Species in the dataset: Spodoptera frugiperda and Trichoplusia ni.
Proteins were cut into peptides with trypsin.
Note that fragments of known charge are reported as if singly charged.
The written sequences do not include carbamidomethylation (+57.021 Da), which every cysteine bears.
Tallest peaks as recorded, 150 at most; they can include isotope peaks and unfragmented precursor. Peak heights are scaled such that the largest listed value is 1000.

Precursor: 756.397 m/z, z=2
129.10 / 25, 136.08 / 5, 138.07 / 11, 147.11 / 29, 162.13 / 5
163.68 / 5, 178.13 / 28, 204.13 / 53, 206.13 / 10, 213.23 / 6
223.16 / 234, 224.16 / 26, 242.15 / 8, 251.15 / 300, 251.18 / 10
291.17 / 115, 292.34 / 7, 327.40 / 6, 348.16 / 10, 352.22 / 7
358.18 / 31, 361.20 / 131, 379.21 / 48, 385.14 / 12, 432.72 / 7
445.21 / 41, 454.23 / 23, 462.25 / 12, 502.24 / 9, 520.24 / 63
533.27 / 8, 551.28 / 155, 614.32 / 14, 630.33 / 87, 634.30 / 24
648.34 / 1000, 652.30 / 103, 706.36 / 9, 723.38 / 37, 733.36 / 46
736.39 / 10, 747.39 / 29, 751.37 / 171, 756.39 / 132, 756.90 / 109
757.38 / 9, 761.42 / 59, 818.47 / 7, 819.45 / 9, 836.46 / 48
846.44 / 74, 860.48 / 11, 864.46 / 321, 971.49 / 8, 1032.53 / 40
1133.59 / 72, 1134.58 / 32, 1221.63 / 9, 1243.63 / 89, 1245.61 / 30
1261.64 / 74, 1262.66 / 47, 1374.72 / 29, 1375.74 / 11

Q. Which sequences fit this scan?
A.
1) HLQTGDVLPPYSGK [99%]

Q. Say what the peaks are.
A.
147.11  y1
204.13  y2
291.17  y3
454.23  y4
551.28  y5
648.34  y6
761.42  y7
1032.53  y10
1133.59  y11
1261.64  y12
1374.72  y13
251.15  b2
379.21  b3
652.30  b6
751.37  b7
864.46  b8
1221.63  b11
129.10  y1-H2O
533.27  y5-H2O
630.33  y6-H2O
1243.63  y12-H2O
361.20  b3-H2O
462.25  b4-H2O
634.30  b6-H2O
733.36  b7-H2O
846.44  b8-H2O
223.16  a2
723.38  a7
836.46  a8
747.39  prec-H2O++
756.39  prec++
242.15  int LQ
348.16  int PYS
358.18  int PPY
445.21  int PPYS
136.08  immonium Y
224.16  a2 isotope

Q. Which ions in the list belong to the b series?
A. b2, b3, b6, b7, b8 and b11.